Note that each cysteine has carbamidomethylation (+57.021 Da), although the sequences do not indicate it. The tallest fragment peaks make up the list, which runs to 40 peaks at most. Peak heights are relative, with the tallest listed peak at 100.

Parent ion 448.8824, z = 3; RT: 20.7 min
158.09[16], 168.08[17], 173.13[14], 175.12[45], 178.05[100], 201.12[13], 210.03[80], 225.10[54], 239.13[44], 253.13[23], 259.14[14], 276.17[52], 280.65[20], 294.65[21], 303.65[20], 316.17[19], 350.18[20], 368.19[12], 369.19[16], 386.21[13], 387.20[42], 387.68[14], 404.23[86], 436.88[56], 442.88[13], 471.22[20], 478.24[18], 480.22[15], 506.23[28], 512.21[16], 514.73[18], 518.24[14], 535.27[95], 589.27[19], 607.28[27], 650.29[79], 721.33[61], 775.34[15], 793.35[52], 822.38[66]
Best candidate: QGLSHTADMQTR - confident, 99%
Modifications: none
Formula: C53H89N19O20S
Theoretical neutral mass: 1343.6252 Da
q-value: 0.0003
Protein: Phospholipid-transporting ATPase IB (ATP8A2, Q9NTI2)
Taxon: Homo sapiens
Stretches of unproven order: Q1-S4
Peak identities: 158.09 -> a2 | 168.08 -> b2-H2O | 173.13 -> internal LS-CO | 175.12 -> y1 | 201.12 -> internal LS | 225.10 -> internal SH | 253.13 -> b5-H2O^2 | 259.14 -> y2-NH3 | 276.17 -> y2 | 303.65 -> b6-H2O^2 | 368.19 -> b4-H2O | 386.21 -> y3-H2O | 387.20 -> y3-NH3 | 404.23 -> y3 | 442.88 -> p-H2O^3 | 471.22 -> b9^2 | 480.22 -> y8^2 | 506.23 -> b5-NH3 | 514.73 -> y9-H2O^2 | 518.24 -> y4-NH3 | 535.27 -> y4 | 607.28 -> b6-NH3 | 650.29 -> y5 | 721.33 -> y6 | 793.35 -> b8-NH3 | 822.38 -> y7

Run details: The sample originates from Homo sapiens. Conditions of this sample: material: lens fiber cells; extract: urea-insoluble fraction. Protein digestion was performed with trypsin. Precursors were fragmented using HCD; instrument: Q Exactive.